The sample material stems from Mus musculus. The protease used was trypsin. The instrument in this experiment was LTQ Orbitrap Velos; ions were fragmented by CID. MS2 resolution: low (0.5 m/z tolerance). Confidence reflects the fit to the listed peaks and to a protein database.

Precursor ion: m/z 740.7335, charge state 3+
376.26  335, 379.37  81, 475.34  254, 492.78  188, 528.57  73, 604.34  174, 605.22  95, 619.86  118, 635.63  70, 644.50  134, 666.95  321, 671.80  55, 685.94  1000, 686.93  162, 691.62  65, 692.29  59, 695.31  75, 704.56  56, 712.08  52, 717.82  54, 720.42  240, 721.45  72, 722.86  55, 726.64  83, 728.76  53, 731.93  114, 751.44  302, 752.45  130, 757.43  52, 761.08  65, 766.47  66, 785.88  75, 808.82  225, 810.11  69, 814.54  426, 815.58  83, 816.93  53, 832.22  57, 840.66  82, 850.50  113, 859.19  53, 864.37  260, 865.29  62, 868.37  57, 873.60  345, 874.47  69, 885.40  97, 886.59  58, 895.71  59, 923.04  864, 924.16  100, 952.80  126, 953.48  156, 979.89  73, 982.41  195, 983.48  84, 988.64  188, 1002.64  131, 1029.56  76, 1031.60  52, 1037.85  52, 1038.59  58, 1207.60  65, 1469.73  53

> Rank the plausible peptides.
[+229.1629]-DTFFQNPQYVFEVK[+229.1629]
Confidence: 99%

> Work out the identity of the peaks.
685.94  b9^2
923.04  b13^2
814.54  y11^2
873.60  b12^2
376.26  y1
751.44  y4
864.37  b12-H2O^2
475.34  y2
808.82  b11^2
982.41  b6
604.34  y3
752.45  y4 13C
619.86  y8^2
731.93  y10-H2O^2
850.50  y5
983.48  b6 13C
726.64  b10-H2O^2
1207.60  b8
868.37  b5
1469.73  b10

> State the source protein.
Calpain-5 (Capn5, O08688), residues 382 to 395.